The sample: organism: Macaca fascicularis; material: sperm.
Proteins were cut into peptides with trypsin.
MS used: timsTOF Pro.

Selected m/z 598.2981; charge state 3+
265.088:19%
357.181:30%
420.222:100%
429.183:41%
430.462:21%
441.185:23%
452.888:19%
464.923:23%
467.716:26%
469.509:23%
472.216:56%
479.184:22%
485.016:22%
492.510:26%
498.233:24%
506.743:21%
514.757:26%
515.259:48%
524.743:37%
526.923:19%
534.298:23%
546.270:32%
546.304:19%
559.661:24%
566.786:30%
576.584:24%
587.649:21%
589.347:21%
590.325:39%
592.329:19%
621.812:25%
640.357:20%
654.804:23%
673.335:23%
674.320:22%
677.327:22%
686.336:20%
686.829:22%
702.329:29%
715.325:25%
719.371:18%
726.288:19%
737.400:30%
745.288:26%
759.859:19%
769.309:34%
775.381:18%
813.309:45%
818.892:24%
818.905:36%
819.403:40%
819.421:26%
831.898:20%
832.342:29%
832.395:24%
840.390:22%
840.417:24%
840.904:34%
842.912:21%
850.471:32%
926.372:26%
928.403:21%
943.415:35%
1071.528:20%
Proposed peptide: (+43.01)-LSGFHDKDLFGIWSK
Posterior probability: 0.35
Fragment matches:
420.222,y3+
472.216,b8++
819.403,y14++ isotope
590.325,y5+
818.905,y14++
943.415,b8+
546.270,y14+++
850.471,y7+
737.400,y6+
673.335,y11++
719.371,y6-H2O+
775.381,y13++